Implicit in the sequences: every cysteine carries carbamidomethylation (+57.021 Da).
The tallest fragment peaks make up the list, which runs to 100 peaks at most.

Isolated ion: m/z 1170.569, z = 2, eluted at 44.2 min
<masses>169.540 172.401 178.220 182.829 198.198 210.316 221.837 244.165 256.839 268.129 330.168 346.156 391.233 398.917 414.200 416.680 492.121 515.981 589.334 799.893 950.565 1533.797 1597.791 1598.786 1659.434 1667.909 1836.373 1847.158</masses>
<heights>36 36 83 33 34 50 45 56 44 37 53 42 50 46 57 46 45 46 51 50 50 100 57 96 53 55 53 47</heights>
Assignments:
- 244.17: y(2)
- 330.17: b(3)
- 391.23: y(3)
- 589.33: y(5)
- 1533.80: y(14)-CH4SO
- 1597.79: y(14)
- 1598.79: y(14) isotope
Putative peptide: ITDPSTQPSIM(+15.99)SYLNSPTFPK
Confidence in the match: 90%
Competing matches: n/a
Modifications: oxidation on M11 | Formula: C104H162N24O35S | Calculated mass: 2339.1355 Da | Bond coverage: 5 of 20 | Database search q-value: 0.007

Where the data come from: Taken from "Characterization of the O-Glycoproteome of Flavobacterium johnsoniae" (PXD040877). The sample is from Flavobacterium johnsoniae UW101. Sample conditions: strain: UW101; extract: SDS-PAGE gel bands, trypsin digest. Proteins were subjected to digestion with trypsin. Which instrument? Orbitrap Fusion Lumos.